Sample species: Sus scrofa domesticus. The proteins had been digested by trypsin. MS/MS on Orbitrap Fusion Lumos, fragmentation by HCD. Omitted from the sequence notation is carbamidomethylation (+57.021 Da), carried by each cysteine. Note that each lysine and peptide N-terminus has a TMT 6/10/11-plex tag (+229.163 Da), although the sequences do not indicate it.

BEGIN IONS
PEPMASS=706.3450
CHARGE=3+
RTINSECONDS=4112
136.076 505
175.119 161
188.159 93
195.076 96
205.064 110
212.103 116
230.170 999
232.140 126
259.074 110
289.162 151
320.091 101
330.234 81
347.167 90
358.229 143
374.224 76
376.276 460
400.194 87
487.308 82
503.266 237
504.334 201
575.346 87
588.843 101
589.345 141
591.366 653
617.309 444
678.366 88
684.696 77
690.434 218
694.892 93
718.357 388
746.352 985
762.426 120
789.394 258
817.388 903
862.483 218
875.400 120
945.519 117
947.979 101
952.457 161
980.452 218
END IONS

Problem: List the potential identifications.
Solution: SGENEAYQM(+15.99)GDVSQK
Confidence: 0.99

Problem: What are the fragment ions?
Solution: 230.170: cleaved tag, 746.352: b5, 817.388: b6, 591.366: y3, 136.076: imm(Y), 376.276: y1, 617.309: b4, 718.357: a5, 789.394: a6, 503.266: b3, 862.483: y6, 980.452: b7, 690.434: y4, 504.334: y2, 952.457: a7, 945.519: y7-64, 205.064: int M(+15.99)G, 320.091: int M(+15.99)GD, 487.308: y2-17, 374.224: b2

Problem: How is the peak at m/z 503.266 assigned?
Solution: m/z 503.266 represents b3, namely the first 3 residues (SGE), charge 1+.